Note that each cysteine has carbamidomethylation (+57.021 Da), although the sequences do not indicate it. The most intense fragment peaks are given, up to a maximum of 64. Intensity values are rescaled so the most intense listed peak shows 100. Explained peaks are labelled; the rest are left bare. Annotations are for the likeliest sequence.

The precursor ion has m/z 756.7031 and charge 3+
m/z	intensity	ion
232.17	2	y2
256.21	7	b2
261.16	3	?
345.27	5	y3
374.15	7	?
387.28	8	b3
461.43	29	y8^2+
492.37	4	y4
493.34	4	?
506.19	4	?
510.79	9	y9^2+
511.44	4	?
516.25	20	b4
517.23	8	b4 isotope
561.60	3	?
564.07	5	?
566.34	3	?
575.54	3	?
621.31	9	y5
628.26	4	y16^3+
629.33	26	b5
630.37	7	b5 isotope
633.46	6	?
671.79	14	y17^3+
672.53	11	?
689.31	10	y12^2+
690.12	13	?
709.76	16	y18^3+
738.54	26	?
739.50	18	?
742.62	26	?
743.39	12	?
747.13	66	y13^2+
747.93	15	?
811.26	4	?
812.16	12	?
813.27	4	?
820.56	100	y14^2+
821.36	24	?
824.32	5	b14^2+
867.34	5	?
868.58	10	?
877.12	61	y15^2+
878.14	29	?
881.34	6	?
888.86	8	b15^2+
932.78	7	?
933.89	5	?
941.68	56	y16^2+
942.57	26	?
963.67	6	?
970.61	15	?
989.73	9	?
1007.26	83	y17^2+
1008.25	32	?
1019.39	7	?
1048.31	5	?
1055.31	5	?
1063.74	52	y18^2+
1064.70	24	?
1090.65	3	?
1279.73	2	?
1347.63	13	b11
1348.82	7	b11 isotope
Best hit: (carb)-VIMELFDNDQVGKDEFLGR (85%)
Elemental formula: C99H154N26O33S
Calculated monoisotopic mass: 2267.0892 Da
Error: -0.8 ppm
Matched intensity: 61%
From protein: Myoferlin (MYOF, Q9NZM1)
Protein positions: 1211-1229
Species: Homo sapiens
Measured neutral mass: 2267.087 Da

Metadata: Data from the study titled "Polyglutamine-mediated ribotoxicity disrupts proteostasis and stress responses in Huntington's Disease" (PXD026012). The study covers Homo sapiens and Mus musculus. For digestion, trypsin was used. Fragment masses are of low resolution, good to about 0.5 m/z.